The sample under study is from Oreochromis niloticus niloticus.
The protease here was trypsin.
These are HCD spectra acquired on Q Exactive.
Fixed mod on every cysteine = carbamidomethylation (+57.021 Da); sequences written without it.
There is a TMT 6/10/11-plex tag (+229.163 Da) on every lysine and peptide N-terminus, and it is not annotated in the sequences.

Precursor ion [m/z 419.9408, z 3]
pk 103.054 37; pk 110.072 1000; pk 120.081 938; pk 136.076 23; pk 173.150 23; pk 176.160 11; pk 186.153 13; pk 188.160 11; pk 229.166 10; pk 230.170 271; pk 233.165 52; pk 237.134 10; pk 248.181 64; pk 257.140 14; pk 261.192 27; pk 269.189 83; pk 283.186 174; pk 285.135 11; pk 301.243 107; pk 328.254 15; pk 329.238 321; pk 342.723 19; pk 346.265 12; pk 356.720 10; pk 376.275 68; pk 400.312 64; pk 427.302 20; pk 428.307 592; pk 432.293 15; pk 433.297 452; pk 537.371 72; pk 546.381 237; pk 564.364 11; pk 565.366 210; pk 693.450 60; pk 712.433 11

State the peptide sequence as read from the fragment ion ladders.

Charge 3+ and m/z 419.9408 put the neutral mass of the precursor at 1256.801 Da.

y ladder from the C-terminus, baseline water + proton = 19.018:
y1 376.275: +357.257 = K(+229.16)
y2 433.297: +57.022 = G
y3 546.381: +113.084 = L/I
y4 693.450: +147.069 = F
Delta (MH+ - last y): 564.36 = a gap, not read here

Starting from a proton (1.007), the b series reads from the N-terminus:
b1 329.238: +328.231 = V with the terminal +229.16
b2 428.307: +99.069 = V
b3 565.366: +137.059 = H
b4 712.433: +147.067 = F
From the final b ion to the whole peptide (MH+ minus water): 527.36 = a gap, not read here

It matches VVHFLGK, which is 1256.801 Da by calculation. The steps do not tell L from I, so the letters chosen there are not shown by the ladders.

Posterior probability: 0.99
Peak annotations: y1 +K (376.275); y2 +G (433.297); y3 +L (546.381); y4 +F (693.450); b1 +V (329.238); b2 +V (428.307); b3 +H (565.366); b3++ (283.186); b4 +F (712.433); b4++ (356.720); a1 (301.243); a2 (400.312); a3 (537.371); internal-VH (237.134); internal-HF-CO (257.140); internal-HF (285.135); Imm-H (110.072); Imm-F (120.081); intact tag (230.170)